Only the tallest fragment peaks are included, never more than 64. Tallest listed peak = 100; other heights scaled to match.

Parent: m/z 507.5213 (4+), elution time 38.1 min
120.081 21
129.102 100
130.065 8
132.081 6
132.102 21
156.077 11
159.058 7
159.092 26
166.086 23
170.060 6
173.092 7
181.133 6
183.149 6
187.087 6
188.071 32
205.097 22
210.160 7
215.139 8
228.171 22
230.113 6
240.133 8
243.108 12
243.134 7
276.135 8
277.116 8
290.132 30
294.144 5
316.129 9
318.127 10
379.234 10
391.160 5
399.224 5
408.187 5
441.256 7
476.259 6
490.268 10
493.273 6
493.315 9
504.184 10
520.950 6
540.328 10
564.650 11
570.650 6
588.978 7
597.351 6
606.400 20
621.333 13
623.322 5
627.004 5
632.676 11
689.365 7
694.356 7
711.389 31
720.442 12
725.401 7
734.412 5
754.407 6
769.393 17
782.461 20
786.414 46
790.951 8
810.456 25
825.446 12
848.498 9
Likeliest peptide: MWELEKKSAVADKHELL (fairly confident)
Calculated mass: 2026.0557 Da | Protein match: Eukaryotic translation initiation factor 3 subunit H (EIF3H, O15372) | Position in protein: 215-231 | Observed mass: 2026.056 Da | Stretches of unproven order: E5-V10, D12-L16
Marked peaks:
120.081 21 unknown
129.102 100 unknown
130.065 8 unknown
132.081 6 unknown
132.102 21 y1
156.077 11 unknown
159.058 7 unknown
159.092 26 imm(W)
166.086 23 unknown
170.060 6 unknown
173.092 7 unknown
181.133 6 unknown
183.149 6 unknown
187.087 6 unknown
188.071 32 unknown
205.097 22 unknown
210.160 7 unknown
215.139 8 unknown
228.171 22 unknown
230.113 6 unknown
240.133 8 unknown
243.108 12 unknown
243.134 7 unknown
276.135 8 unknown
277.116 8 unknown
290.132 30 a2
294.144 5 unknown
316.129 9 unknown
318.127 10 b2
379.234 10 unknown
391.160 5 unknown
399.224 5 unknown
408.187 5 unknown
441.256 7 unknown
476.259 6 unknown
490.268 10 unknown
493.273 6 y4-H2O
493.315 9 unknown
504.184 10 unknown
520.950 6 unknown
540.328 10 unknown
564.650 11 unknown
570.650 6 y15+++
588.978 7 unknown
597.351 6 unknown
606.400 20 unknown
621.333 13 unknown
623.322 5 unknown
627.004 5 unknown
632.676 11 y16+++
689.365 7 unknown
694.356 7 unknown
711.389 31 unknown
720.442 12 unknown
725.401 7 y13-H2O++
734.412 5 y13++
754.407 6 y6
769.393 17 unknown
782.461 20 unknown
786.414 46 unknown
790.951 8 y14++
810.456 25 unknown
825.446 12 y7
848.498 9 unknown
Likely co-fragmented peptide: KVPPAINQF (2+, m/z 507.29): y1 = 166.086; b2 = 228.171; y2 = 294.144; y3 = 408.187; b5 = 493.315; b6 = 606.400; y6 = 689.365; b7 = 720.442; y7 = 786.414; b8 = 848.498

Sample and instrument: The analysed material came from Homo sapiens. Experimental condition: strain: HEK 293T; extract: chymotrypsin digest. Digestion enzyme: chymotrypsin. For these measurements the instrument was Q Exactive and fragmentation was done by HCD.